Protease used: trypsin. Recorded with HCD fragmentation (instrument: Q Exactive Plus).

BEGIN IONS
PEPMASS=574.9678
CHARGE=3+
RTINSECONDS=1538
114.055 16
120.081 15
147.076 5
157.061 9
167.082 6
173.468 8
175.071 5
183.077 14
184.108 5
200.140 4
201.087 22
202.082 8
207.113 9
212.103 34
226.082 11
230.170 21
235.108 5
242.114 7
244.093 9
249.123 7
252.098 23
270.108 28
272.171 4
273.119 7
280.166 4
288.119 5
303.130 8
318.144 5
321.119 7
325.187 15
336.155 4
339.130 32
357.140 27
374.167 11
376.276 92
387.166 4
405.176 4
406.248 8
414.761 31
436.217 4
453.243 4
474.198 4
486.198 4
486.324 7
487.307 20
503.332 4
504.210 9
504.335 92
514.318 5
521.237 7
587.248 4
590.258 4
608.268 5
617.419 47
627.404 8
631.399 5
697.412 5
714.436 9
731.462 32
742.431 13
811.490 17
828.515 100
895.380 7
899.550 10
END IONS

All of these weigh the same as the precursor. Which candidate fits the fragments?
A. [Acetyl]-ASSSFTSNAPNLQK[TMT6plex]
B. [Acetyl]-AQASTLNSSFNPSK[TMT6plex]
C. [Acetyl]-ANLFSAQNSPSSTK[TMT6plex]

The answer is A.

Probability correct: 0.99
What each peak is:
376.276  y1 +K[TMT6plex]
504.335  y2 +Q
617.419  y3 +L
731.462  y4 +N
828.515  y5 +P
414.761  y5²⁺
899.550  y6 +A
114.055  b1 +[Acetyl]-A
201.087  b2 +S
288.119  b3 +S
895.380  b9
486.324  y2-H2O
487.307  y2-NH3
714.436  y4-NH3
811.490  y5-NH3
406.248  y5-NH3²⁺
183.077  b2-H2O
270.108  b3-H2O
357.140  b4-H2O
504.210  b5-H2O
147.076  internal SS-CO
157.061  internal SS-H2O
175.071  internal SS
184.108  internal PN-CO
202.082  internal SN
207.113  internal SF-CO
212.103  internal PN
235.108  internal SF
249.123  internal FT
273.119  internal SNA
303.130  internal TSN
318.144  internal SFT-H2O
325.187  internal PNL
336.155  internal SFT
374.167  internal TSNA
453.243  internal PNLQ
120.081  Imm-F
230.170  intact tag